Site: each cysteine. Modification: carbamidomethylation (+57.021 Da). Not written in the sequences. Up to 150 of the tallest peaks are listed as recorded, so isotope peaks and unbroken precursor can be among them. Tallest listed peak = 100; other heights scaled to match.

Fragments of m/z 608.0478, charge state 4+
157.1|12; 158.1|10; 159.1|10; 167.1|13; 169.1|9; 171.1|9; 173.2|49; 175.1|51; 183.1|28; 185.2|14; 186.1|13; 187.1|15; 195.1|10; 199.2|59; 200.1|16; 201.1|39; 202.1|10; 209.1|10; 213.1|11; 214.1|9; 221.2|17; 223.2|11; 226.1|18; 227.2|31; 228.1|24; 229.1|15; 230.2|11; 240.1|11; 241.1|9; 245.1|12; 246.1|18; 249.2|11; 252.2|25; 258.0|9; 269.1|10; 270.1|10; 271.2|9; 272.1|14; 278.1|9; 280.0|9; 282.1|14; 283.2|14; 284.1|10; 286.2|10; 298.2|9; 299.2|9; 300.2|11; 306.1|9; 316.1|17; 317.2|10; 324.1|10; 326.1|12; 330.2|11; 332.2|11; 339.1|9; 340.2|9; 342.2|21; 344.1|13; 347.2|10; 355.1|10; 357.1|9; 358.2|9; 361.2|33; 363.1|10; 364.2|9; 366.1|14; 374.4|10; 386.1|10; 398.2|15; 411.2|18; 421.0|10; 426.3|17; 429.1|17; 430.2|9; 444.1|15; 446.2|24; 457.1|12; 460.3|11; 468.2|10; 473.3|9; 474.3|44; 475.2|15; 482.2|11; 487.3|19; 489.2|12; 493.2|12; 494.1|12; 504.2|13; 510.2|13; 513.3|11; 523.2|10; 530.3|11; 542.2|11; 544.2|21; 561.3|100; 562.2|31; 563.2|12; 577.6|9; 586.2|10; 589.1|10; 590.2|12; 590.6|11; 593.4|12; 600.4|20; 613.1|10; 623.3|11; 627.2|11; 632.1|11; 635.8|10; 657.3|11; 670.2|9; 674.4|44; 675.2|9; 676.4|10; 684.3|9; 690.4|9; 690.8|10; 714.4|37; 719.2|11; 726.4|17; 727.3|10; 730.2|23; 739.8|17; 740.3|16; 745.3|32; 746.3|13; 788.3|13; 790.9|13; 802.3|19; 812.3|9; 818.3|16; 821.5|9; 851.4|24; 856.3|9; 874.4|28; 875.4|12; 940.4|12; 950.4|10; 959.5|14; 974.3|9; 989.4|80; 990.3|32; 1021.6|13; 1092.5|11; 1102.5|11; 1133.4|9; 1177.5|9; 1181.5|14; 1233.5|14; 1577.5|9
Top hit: VTVEGHADERGTPEYNISLGER
Certainty: 99%
Modified residues: none; Intensity explained: 23%; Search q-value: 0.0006; Protein match: Peptidoglycan-associated lipoprotein (pal, P0A913); Position in protein: 103-124
Annotation:
157.1  y1-18
173.2  a2
175.1  y1
183.1  b2-18
201.1  b2
286.2  y2-18
300.2  b3
361.2  y3
411.2  b4-18
468.2  b5-18
474.3  y4
475.2  y4+i
561.3  y5
562.2  y5+i
623.3  b6
674.4  y6
675.2  y6+i
676.4  b7-18
821.5  b15(2+)
1177.5  y10

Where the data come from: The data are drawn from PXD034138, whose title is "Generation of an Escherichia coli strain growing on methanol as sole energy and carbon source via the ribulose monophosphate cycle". The biological material was derived from Escherichia coli. The study compares the proteome of an ancestral methanol-dependent Escherichia coli strain (BW25113 ΔfrmA ΔtpiA expressing mdh, hps and phi) grown on methanol plus pyruvate with that of an evolved synthetic methylotroph grown on methanol alone. Five biological replicate cultures per strain were harvested at mid-exponential phase and analysed by label-free proteomics. The sample: material: cells. Proteins were cut into peptides with trypsin. MS instrument: Orbitrap Fusion Lumos. Fragments were measured at unit resolution, so match them within 0.5 m/z.